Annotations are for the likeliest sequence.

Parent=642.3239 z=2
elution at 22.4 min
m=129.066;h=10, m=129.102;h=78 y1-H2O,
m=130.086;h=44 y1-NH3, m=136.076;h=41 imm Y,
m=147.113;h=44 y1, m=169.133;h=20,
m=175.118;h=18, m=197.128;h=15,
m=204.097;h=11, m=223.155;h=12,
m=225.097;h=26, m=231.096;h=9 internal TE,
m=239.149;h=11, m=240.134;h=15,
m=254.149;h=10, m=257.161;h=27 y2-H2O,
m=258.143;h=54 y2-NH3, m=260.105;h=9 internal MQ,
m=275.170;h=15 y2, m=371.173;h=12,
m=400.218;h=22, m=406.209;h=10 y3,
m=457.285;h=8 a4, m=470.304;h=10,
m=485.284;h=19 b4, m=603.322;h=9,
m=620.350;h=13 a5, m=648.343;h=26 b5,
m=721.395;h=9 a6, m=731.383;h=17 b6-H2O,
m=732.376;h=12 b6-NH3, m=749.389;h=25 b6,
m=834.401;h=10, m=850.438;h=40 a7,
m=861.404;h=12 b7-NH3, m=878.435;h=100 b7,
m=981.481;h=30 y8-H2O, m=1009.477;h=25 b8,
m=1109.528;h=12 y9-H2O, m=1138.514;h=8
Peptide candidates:
* RQSLYTEMQK [very high, 99%]
Modifications: none
Theoretical neutral mass: 1282.6340 Da
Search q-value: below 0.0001
Protein: ABC transporter, substrate binding protein (PMI1480, B4EXR3)
Species: Proteus mirabilis
Order not shown by the fragments: R1-L4

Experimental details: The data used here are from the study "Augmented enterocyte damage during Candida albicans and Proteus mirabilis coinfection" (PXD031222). Species in the dataset: Candida albicans and Proteus mirabilis HI4320. Experimental condition: strain: HI4320; medium: KBM cell culture medium; treatment: none (unconditioned medium); time: 5 h. Proteins were cut into peptides with trypsin. The experiment used Q Exactive HF as its mass spectrometer.